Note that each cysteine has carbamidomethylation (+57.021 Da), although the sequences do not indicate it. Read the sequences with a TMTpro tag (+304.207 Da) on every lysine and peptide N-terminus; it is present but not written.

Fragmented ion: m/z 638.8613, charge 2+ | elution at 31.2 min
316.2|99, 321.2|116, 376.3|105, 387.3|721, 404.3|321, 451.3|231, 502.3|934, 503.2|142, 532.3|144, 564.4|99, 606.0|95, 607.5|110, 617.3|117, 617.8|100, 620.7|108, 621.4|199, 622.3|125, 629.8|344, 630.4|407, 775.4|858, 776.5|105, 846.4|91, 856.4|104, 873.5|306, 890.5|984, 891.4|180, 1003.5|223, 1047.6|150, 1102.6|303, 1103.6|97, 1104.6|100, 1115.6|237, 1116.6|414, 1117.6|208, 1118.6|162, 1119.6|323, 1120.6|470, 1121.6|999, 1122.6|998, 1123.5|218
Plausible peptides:
1. VQQDDLVR (prob. 0.99)
Calculated monoisotopic mass: 1275.7108 Da
Precursor mass error: -2.1 ppm
Explained intensity: 50%
Bond coverage: 7 of 7
From protein: Kelch-like protein 18 (KLHL18, O94889)
Taxon: Homo sapiens
Assignments: [(376.3, "a1"), (387.3, "y3"), (404.3, "b1"), (502.3, "y4"), (503.2, "y4 iso1"), (532.3, "b2"), (617.3, "y5"), (629.8, "p-H2O 2+"), (775.4, "b4"), (776.5, "b4 iso1"), (856.4, "y7-NH3"), (873.5, "y7"), (890.5, "b5"), (891.4, "b5 iso1"), (1003.5, "b6"), (1102.6, "b7"), (1103.6, "b7 iso1")]

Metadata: Sample from Homo sapiens. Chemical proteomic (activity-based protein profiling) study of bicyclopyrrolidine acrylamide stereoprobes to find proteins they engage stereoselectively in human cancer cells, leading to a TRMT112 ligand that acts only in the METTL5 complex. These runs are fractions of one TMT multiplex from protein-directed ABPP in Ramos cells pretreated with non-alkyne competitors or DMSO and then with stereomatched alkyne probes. Sample details: strain: Ramos; material: cells; extract: streptavidin enrichment of probe-labelled proteins (protein-directed ABPP); method: TMT multiplex, MS3, Orbitrap; multiplexed conditions: DMSO or competitors FWG-1A, FWG-1B, FWG-2A, FWG-2B (50 µM, 3 h) followed by alkyne probes FWG-3A, FWG-3B, FWG-4A, FWG-4B (10 µM, 1 h); fraction: 04. Enzyme used for proteolysis: trypsin. The fragments were produced by CID. Low-resolution MS/MS; allow 0.5 m/z on fragment masses.